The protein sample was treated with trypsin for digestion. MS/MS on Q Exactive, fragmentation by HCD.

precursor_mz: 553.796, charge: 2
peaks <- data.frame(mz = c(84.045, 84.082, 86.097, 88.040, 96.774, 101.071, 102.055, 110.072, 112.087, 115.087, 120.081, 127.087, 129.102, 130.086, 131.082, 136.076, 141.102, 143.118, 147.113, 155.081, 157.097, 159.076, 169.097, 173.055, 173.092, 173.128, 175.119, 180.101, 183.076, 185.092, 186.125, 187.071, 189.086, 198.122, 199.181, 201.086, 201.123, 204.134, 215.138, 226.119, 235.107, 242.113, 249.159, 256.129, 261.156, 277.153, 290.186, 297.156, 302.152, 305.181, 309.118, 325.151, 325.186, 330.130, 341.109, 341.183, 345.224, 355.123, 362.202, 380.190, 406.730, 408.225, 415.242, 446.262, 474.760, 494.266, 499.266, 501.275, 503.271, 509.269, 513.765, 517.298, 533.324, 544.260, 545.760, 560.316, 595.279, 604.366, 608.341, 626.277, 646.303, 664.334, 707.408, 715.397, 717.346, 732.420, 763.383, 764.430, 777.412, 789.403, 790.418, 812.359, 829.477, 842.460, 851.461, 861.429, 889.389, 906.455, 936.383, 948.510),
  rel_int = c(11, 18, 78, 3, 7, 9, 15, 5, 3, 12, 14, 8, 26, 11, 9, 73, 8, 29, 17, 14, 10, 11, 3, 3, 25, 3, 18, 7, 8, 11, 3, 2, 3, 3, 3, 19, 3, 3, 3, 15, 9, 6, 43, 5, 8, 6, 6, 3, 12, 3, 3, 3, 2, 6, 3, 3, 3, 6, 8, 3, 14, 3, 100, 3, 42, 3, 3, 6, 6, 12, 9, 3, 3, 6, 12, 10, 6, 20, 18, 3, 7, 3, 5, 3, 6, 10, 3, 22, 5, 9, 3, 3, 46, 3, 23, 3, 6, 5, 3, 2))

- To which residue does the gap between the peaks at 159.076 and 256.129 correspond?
  A residue mass of 97.053, that of proline (P), matches the observed gap of 97.053.

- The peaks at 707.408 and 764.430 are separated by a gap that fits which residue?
  The difference is 57.022, which corresponds to glycine (G), residue mass 57.021.

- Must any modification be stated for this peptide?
  Nope.

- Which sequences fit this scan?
  TGPSGVVFGGTK [0.99]

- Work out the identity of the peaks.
  y1 147.113, y3 305.181, y4 362.202, y5 509.269, y6 608.341, y7 707.408, y8 764.430, y9 851.461, y10 948.510, y10^2 474.760, y11^2 503.271, b2 159.076, b3 256.129, y1-H2O 129.102, y1-NH3 130.086, y11-H2O^2 494.266, b4-H2O 325.151, a2 131.082, immonium K-NH3 84.082, immonium F 120.081

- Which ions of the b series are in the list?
  b2 and b3.

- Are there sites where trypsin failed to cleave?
  None were missed.